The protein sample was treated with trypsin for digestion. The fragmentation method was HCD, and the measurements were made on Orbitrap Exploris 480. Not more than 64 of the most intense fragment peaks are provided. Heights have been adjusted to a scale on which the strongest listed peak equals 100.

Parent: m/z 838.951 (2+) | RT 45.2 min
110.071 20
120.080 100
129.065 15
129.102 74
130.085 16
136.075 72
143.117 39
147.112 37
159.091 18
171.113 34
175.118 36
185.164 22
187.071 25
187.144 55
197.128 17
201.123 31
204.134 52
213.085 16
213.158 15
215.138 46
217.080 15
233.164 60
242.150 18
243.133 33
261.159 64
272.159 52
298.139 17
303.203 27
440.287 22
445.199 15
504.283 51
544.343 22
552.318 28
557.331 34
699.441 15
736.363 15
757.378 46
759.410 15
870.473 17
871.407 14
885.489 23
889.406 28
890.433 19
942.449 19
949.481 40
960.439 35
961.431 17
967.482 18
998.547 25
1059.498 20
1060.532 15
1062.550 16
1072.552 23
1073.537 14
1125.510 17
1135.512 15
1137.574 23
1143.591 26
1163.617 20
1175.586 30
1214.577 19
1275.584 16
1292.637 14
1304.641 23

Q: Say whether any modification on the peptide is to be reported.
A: Yes, it bears oxidation on M14.

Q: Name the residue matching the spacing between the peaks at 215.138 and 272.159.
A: Taking the difference yields 57.021, in agreement with glycine (G), residue mass 57.021.

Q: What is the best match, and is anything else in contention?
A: TLGIETLGGVMTPM[+15.9949]IK
Chance of being right: 90%
Also possible: TLGIETLGGVMTP[+15.9949]MIK (confidence 5%)

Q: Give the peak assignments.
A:
- 147.112: y1+
- 504.283: y4+
- 736.363: y6+
- 949.481: y9+
- 1062.550: y10+
- 1163.617: y11+
- 1292.637: y12+
- 215.138: b2+
- 272.159: b3+
- 1072.552: b11+
- 129.102: y1-H2O+
- 130.085: y1-NH3+
- 440.287: y4-CH4SO+
- 197.128: b2-H2O+
- 187.144: a2+

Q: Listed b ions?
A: b2, b3 and b11.

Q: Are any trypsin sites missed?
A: Missed cleavages: none.